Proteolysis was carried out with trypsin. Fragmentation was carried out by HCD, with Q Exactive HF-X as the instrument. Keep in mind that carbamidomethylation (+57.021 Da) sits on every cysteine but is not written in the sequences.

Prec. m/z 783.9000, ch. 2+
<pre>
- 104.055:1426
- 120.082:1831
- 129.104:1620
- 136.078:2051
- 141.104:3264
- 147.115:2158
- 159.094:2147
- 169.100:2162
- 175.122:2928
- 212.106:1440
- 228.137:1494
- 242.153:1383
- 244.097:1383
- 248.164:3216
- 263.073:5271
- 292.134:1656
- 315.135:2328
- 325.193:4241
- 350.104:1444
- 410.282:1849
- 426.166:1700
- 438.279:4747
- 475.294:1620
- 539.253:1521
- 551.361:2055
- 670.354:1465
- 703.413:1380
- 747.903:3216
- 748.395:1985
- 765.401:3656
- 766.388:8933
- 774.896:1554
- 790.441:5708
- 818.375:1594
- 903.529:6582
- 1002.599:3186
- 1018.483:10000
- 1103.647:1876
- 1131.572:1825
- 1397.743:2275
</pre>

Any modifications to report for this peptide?
Yes, as follows: oxidation on M1.

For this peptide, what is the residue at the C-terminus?
K = lysine.

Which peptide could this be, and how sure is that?
* M[+15.9949]DSNTVLSLDNITK	99%

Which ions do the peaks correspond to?
104.055 (imm(M)); 129.104 (y1-H2O+); 147.115 (y1+); 248.164 (y2+); 263.073 (b2+); 350.104 (b3+); 475.294 (y4+); 703.413 (y6+); 774.896 (p-H2O++); 790.441 (y7+); 903.529 (y8+); 1002.599 (y9+); 1103.647 (y10+)

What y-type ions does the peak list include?
y1, y2, y4, y6, y7, y8, y9 and y10.

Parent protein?
ABC transporter ATP-binding protein (yhcH, A0A1D2JW17, Brochothrix thermosphacta), residues 1 to 14.

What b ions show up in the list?
b2 and b3.

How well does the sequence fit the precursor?
Theory gives m/z 783.8876; the error is then +15.8 ppm.